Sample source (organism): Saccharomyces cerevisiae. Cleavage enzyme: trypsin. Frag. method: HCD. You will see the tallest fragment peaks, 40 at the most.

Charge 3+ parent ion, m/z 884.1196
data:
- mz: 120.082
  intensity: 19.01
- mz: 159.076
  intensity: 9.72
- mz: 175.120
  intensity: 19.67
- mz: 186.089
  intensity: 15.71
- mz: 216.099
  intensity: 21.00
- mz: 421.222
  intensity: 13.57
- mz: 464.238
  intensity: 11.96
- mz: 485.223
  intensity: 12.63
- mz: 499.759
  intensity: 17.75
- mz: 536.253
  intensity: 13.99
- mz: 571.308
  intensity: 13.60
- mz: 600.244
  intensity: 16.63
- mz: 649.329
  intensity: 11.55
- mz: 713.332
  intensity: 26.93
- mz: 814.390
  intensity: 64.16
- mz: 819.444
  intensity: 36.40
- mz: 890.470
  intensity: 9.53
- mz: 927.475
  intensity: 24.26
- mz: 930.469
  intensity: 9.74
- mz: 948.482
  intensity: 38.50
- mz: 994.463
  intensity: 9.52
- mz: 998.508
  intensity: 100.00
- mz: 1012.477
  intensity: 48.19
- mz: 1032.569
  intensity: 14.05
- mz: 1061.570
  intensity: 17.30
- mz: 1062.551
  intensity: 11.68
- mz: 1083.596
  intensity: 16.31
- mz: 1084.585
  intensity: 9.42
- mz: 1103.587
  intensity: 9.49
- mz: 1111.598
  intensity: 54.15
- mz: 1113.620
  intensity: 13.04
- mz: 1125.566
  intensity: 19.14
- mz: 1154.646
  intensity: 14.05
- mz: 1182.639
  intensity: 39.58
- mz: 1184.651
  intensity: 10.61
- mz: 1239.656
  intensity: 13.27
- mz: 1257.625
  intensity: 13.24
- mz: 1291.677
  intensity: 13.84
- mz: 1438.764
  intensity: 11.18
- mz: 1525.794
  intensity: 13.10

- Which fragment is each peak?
  internal-GT at 159.076 | y1 at 175.120 | internal-GQ at 186.089 | internal-GTG at 216.099 | y3-CH4SO at 421.222 | b7++ at 464.238 | y3 at 485.223 | b8++ at 499.759 | y4-CH4SO at 536.253 | b4 at 571.308 | y4 at 600.244 | y5 at 713.332 | b6 at 814.390 | y7-CH4SO at 819.444 | b7 at 927.475 | y8-CH4SO at 948.482 | y8-H2O at 994.463 | b8 at 998.508 | y8 at 1012.477 | y9-CH4SO at 1061.570 | a9 at 1083.596 | b9 at 1111.598 | y9 at 1125.566 | a10 at 1154.646 | b10 at 1182.639 | b11 at 1239.656 | b14 at 1525.794

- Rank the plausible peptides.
  1) RLWDQDIAIAGTGQIEGLLDYM[+15.9949]R, probability 99%

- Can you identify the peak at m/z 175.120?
  At m/z 175.120: y1, corresponding to the last residue (R), charge 1+.